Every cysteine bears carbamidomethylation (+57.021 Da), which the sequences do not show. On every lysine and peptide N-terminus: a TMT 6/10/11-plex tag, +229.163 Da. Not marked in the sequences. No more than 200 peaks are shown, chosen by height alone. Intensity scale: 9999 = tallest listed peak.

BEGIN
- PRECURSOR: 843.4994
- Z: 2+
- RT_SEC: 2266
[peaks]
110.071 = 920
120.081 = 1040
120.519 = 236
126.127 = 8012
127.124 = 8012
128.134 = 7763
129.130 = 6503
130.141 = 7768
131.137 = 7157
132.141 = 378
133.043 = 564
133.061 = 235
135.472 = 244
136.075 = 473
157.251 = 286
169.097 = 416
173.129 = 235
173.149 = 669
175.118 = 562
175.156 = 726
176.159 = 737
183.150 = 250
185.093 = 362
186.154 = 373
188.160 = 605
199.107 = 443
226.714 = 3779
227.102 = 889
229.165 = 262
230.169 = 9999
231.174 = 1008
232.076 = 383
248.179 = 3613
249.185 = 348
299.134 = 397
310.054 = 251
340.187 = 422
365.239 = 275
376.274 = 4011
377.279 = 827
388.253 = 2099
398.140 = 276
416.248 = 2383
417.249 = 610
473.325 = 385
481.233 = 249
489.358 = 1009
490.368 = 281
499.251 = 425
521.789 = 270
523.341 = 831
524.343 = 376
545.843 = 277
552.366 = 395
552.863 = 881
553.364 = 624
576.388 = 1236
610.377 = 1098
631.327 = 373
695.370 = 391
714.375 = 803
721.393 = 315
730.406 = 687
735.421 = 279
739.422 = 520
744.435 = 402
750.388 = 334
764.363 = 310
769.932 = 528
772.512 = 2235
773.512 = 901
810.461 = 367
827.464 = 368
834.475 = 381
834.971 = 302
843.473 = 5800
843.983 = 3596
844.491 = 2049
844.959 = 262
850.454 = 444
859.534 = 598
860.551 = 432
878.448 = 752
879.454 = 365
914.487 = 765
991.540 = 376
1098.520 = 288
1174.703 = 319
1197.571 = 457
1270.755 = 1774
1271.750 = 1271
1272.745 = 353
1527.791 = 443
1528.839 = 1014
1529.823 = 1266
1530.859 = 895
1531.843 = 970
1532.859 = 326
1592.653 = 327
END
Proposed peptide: WPSNLSPVSLK [very high, 99%]
Modifications: only the fixed ones
Chemical formula: C73[13C]8H130N16[15N]2O20
Theoretical neutral mass: 1684.9918 Da
Share of listed intensity explained: 61%
Cleavages seen: 7 of 10
Order not fixed by the main ion series: P2-N4, P7-V8
What each peak is: 230.169 intact tag; 126.127 reporter ion; 127.124 reporter ion; 130.141 reporter ion; 128.134 reporter ion; 131.137 reporter ion; 129.130 reporter ion; 376.274 y(1); 416.248 b(1); 772.512 y(5); 388.253 a(1); 1270.755 y(10); 1271.750 y(10) isotope; 576.388 y(3); 489.358 y(2); 231.174 intact tag isotope; 773.512 y(5) isotope; 377.279 y(1) isotope; 714.375 b(4); 914.487 b(6); 417.249 b(1) isotope; 859.534 y(6); 860.551 y(6) isotope; 499.251 internal-PSNLS; 299.134 internal-PSN; 132.141 reporter ion isotope; 827.464 b(5); 1272.745 y(10) 2nd isotope; 490.368 y(2) isotope

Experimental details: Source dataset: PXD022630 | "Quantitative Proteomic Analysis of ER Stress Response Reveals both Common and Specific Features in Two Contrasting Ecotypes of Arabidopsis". Organism: Arabidopsis thaliana. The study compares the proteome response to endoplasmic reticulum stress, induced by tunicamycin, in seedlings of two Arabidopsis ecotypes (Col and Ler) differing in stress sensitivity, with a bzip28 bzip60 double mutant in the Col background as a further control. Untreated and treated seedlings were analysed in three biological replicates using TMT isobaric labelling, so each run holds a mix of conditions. Sample conditions: material: whole seedlings. Proteolysis: trypsin. Acquisition details: instrument Q Exactive, fragmentation HCD.